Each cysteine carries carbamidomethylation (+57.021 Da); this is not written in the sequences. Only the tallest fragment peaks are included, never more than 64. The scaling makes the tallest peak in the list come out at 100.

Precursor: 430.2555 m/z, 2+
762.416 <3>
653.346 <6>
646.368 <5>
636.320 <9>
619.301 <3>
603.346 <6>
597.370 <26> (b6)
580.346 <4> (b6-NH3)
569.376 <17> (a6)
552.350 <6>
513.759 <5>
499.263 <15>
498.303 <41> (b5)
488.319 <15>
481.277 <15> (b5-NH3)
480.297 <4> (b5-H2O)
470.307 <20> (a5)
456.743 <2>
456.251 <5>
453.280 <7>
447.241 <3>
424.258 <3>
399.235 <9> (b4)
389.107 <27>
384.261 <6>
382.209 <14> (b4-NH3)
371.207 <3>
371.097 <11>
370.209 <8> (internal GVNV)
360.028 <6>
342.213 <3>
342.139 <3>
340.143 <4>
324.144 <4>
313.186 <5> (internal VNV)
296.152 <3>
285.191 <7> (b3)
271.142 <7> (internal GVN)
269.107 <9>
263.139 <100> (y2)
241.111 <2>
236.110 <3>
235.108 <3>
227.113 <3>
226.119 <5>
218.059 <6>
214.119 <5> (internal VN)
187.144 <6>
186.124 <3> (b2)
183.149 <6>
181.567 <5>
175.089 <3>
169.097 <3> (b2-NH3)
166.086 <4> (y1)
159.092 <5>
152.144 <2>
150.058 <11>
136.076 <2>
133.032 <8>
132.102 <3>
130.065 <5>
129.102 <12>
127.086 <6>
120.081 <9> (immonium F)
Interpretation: KGVNVVPF, firm
Molecular formula: C41H66N10O10
Theoretical neutral mass: 858.4963 Da
Precursor mass error: +0.1 ppm
Matched intensity: 53%
Cleavages seen: 6 of 7
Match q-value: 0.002
From protein: Protein FAM210A (FAM210A, Q96ND0)
Location: 158-165
Order taken from the database: K1-G2

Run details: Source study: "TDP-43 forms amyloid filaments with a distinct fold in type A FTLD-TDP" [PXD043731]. Sample species: Homo sapiens. Proteolytic enzyme: chymotrypsin. Tandem mass spectra were obtained on Orbitrap Eclipse by means of HCD fragmentation.